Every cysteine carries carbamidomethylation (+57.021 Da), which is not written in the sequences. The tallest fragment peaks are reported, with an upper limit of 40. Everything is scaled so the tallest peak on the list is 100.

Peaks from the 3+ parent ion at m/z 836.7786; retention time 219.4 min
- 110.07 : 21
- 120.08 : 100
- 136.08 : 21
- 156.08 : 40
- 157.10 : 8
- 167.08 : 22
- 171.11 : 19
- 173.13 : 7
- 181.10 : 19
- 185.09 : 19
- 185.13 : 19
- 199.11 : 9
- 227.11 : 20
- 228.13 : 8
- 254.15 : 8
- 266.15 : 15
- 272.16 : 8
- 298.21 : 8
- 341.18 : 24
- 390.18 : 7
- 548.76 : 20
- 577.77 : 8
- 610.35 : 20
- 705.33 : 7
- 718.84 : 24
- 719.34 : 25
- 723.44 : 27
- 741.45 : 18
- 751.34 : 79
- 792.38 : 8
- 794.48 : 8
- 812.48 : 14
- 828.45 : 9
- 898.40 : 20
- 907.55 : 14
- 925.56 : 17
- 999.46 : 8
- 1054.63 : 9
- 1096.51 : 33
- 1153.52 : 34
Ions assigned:
  120.08 imm. F
  751.34 y6
  156.08 y1
  1153.52 y10
  1096.51 y9
  723.44 b8-H2O
  719.34 y13^2+ 13C
  341.18 PSVG internal
  718.84 y13^2+
  167.08 PS-H2O internal
  110.07 imm. H
  136.08 imm. Y
  898.40 y7
  610.35 b7-H2O
  548.76 y9^2+
  227.11 y2
  171.11 b2
  185.13 LA internal
  181.10 PT-H2O internal
  185.09 PS internal
  741.45 b8
  925.56 b10
  199.11 PT internal
  1054.63 b11-H2O
  157.10 VG internal
  272.16 b3
  792.38 y14^2+
  254.15 b3-H2O
  999.46 y8
  390.18 y3
Peptide matches:
1) LGTLATALLAFPSVGPTFPTYYAH, very high, 98%
Mods: none
Calculated mass: 2507.3100 Da
Bond coverage: 13 of 23
Protein: Midasin (MDN1, Q9NU22)
Location: 3432-3455
Organism: Homo sapiens
Precursor neutral mass: 2507.314 Da

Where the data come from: The specimen is from Homo sapiens. Experimental condition: material: formalin-fixed paraffin-embedded tumor tissue; clinical group: diffuse large B-cell lymphoma; mixed: patient tumor and super-SILAC cell line standard; extract: tryptic peptides, strong anion exchange fractionation. Ions fragmented via HCD.